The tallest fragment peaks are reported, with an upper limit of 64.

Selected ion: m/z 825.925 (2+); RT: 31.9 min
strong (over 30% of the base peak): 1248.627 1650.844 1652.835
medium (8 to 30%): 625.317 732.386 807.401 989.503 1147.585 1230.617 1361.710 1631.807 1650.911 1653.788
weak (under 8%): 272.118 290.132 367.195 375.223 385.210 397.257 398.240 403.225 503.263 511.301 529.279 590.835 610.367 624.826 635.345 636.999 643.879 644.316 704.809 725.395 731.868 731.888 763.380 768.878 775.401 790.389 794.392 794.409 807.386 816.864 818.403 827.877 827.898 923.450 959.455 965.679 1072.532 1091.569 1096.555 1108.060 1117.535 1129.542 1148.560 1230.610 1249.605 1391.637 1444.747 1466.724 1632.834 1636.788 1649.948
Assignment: TSTITGTYTDVNHKL
How sure: 0.99
Mods: none; Molecular formula: C71H115N19O26; Theoretical neutral mass: 1649.8261 Da; Bond coverage: 11 of 14; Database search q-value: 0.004; Neutral mass: 1649.835 Da; Cleavage: one end was not made by the enzyme; Residues whose order the peaks leave open: G6-T7, Y8-T9, K14-L15
Peaks accounted for:
ion	m/z
y3+	397.257
y4+	511.301
y5+	610.367
y6+	725.395
y8+	989.503
y10+	1147.585
y11+	1248.627
y11++	624.826
y12+	1361.710
y13++	731.888
y14++	775.401
b3+	290.132
b4+	403.225
b13+	1391.637
y9-H2O+	1072.532
y10-H2O+	1129.542
y11-H2O+	1230.610
y13-H2O+	1444.747
b4-H2O+	385.210
b7-H2O+	644.316
b8-H2O+	807.386
a4+	375.223
precursor+	1650.844
y13++ isotope	732.386

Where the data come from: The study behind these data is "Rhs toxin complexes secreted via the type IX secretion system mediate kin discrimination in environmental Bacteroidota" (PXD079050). Species sampled: Chryseobacterium nematophagum. Sample details: material: culture supernatant (secreted proteins); time: overnight culture; extract: TCA precipitation. Cleavage enzyme: trypsin. Instrument for these spectra: timsTOF HT.